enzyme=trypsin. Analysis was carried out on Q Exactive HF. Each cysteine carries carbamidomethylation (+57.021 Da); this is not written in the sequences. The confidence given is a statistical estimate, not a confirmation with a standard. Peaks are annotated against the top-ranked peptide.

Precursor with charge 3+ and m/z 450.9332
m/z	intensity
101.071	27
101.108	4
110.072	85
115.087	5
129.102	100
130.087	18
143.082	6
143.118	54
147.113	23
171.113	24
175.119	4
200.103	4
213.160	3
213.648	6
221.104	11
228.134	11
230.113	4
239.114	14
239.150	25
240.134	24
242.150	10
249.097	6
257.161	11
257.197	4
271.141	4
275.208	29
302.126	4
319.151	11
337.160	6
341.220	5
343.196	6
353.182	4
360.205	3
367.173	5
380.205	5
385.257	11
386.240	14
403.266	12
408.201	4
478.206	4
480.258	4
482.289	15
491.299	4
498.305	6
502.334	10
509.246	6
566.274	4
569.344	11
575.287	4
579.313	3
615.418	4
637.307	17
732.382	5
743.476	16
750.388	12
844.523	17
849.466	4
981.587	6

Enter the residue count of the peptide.
Peptide length = 13 residues.

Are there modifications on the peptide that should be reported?
No modifications to list.

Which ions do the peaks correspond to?
101.07 imm Q
101.11 imm K
110.07 imm H
115.09 AA-CO internal
129.10 y1-H2O
130.09 y1-NH3
143.08 AA internal
143.12 a2
147.11 y1
171.11 b2
200.10 AQ internal
213.16 IV internal
221.10 HT-H2O internal
228.13 VQ internal
230.11 TGA internal
239.11 HT internal
242.15 b3
257.16 QK internal
257.20 y2-H2O
271.14 AAQ internal
275.21 y2
337.16 AQH internal
341.22 IVQ internal
343.20 TGAI internal
353.18 b4-NH3
367.17 QHT internal
385.26 y3-H2O
386.24 y3-NH3
403.27 y3
408.20 AAQH internal
482.29 y9-H2O^2
491.30 y9^2
502.33 y4
615.42 y5
743.48 y7
844.52 y8
981.59 y9

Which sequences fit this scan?
VAAQHTGAIVQKK (almost certain, 99%)

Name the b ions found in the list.
b2 and b3.

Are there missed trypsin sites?
n = 1; after K12.